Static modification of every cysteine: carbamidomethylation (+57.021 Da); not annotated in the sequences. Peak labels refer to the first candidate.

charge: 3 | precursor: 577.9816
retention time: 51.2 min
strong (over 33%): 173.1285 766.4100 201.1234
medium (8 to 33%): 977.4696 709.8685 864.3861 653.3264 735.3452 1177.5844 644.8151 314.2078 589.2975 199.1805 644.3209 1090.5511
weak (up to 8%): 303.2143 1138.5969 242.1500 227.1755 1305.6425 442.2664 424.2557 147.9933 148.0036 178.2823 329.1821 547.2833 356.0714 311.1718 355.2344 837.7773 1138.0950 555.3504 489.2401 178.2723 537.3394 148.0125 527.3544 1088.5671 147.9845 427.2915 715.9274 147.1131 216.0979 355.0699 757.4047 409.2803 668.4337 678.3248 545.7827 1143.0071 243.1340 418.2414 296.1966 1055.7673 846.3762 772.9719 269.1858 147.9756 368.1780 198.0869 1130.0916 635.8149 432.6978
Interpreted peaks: {"147.1131": "y1", "173.1285": "a2", "198.0869": "int. QS-H2O", "199.1805": "int. IL-CO", "201.1234": "b2", "216.0979": "int. QS", "227.1755": "int. IL", "242.1500": "int. LQ", "243.1340": "int. IE", "296.1966": "b3-H2O", "303.2143": "y2", "311.1718": "int. LQS-H2O", "314.2078": "b3", "329.1821": "int. LQS", "355.2344": "int. LLQ", "368.1780": "y6++", "409.2803": "b4-H2O", "418.2414": "y3", "427.2915": "b4", "432.6978": "y7++", "442.2664": "int. LLQS", "489.2401": "y8++", "527.3544": "a5", "537.3394": "b5-H2O", "545.7827": "y9++", "547.2833": "y4", "555.3504": "b5", "589.2975": "y10++", "644.3209": "y11-H2O++", "644.8151": "y11-NH3++", "653.3264": "y11++", "678.3248": "y5", "709.8685": "y12++", "735.3452": "y6", "757.4047": "y13-H2O++", "766.4100": "y13++", "846.3762": "y7-H2O", "864.3861": "y7", "977.4696": "y8", "1090.5511": "y9", "1177.5844": "y10", "1305.6425": "y11"}
Suggested sequence: SILLQSLIEGMEDRK (prob. 99%)
Mods: none | Formula: C74H130N20O25S | Calculated mass: 1730.9237 Da | Mass error: -0.4 ppm | Share of listed intensity explained: 86% | Cleavages seen: 13 of 14 | Protein: Zinc finger FYVE domain-containing protein 16 (ZFYVE16, Q7Z3T8) | Residues: 441-455 | Organism: Homo sapiens | Measured neutral mass: 1730.923 Da | Residues the ladder does not order: S1-I2

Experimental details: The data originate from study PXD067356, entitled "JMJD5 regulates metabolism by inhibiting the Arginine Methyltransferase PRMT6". Species in the dataset: Homo sapiens and Mus musculus. The sample was digested using trypsin. Setup: Orbitrap Fusion Lumos, HCD.